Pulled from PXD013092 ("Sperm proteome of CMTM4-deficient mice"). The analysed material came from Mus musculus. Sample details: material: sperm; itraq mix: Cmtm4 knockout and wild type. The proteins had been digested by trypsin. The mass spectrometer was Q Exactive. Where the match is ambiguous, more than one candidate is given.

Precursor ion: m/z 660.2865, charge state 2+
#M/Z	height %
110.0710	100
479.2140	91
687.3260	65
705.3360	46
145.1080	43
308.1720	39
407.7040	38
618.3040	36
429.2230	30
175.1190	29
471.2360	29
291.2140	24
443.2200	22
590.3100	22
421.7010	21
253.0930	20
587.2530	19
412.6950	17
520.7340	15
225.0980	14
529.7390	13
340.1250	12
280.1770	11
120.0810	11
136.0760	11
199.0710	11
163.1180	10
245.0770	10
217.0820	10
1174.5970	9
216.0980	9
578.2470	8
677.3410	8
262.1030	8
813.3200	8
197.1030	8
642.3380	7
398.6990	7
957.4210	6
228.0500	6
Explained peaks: 110.0710: immonium H, 479.2140: b(6)++, 687.3260: b(4)-H2O, 705.3360: b(4), 145.1080: intact tag, 308.1720: b(1), 618.3040: b(3), 471.2360: b(2), 590.3100: a(3), 421.7010: b(5)++, 253.0930: int HD, 412.6950: b(5)-H2O++, 520.7340: b(7)-H2O++, 225.0980: int SH, 529.7390: b(7)++, 340.1250: int SHD, 280.1770: a(1), 120.0810: immonium F, 136.0760: immonium Y, 199.0710: int DT-H2O, 245.0770: y(2)-NH3, 217.0820: int DT, 216.0980: int TN, 578.2470: b(8)-NH3++, 677.3410: a(4), 262.1030: y(2), 197.1030: int SH-CO, 957.4210: b(6)
Candidates, best first:
* [iTRAQ4plex]-YYFSHDTNE 0.99
Modified residues: an iTRAQ 4-plex tag on the N-terminus; Precursor error: -0.3 ppm; Matched intensity: 77%; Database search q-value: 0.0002; Organism: Mus musculus; Order not fixed by the main ion series: N8-E9